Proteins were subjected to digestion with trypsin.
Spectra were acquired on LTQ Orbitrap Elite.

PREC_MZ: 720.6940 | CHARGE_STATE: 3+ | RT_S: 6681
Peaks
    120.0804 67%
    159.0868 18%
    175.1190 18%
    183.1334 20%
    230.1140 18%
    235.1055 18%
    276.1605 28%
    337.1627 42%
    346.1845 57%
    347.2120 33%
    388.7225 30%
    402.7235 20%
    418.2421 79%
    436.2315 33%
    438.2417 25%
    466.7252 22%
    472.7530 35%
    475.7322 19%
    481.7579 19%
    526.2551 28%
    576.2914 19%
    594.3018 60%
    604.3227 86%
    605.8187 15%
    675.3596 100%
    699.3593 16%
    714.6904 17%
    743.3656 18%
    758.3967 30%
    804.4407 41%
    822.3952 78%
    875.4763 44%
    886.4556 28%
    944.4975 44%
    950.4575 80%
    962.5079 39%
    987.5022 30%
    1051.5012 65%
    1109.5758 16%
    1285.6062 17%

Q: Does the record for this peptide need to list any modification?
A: Yes, namely oxidation on M14.

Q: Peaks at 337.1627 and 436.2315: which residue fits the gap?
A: The gap equals 99.0688 and corresponds to valine (V), which has a residue mass of 99.0684.

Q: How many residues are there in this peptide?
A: Residue count: 20.

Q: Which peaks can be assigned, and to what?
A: 120.0804 -> immonium F, 175.1190 -> y1, 230.1140 -> internal TQ, 337.1627 -> b3, 346.1845 -> b7^2, 402.7235 -> b8^2, 418.2421 -> y4, 436.2315 -> b4, 438.2417 -> b9^2, 466.7252 -> y8-H2O^2, 472.7530 -> b10-H2O^2, 475.7322 -> y8^2, 481.7579 -> b10^2, 526.2551 -> y9^2, 576.2914 -> b6-H2O, 594.3018 -> b6, 604.3227 -> y5, 605.8187 -> b12^2, 675.3596 -> y6, 699.3593 -> precursor-CH4SO^3, 714.6904 -> precursor-H2O^3, 743.3656 -> b14^2, 758.3967 -> y7-CH4SO, 804.4407 -> b8, 822.3952 -> y7, 875.4763 -> b9, 886.4556 -> y8-CH4SO, 944.4975 -> b10-H2O, 950.4575 -> y8, 962.5079 -> b10, 987.5022 -> y9-CH4SO, 1051.5012 -> y9, 1109.5758 -> b11, 1285.6062 -> y11

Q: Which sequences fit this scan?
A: {"AQHVGTPIASFTQM[+15.9949]AWAATR": 0.99}

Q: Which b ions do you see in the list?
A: b3, b4, b6, b7, b8, b9, b10, b11, b12 and b14.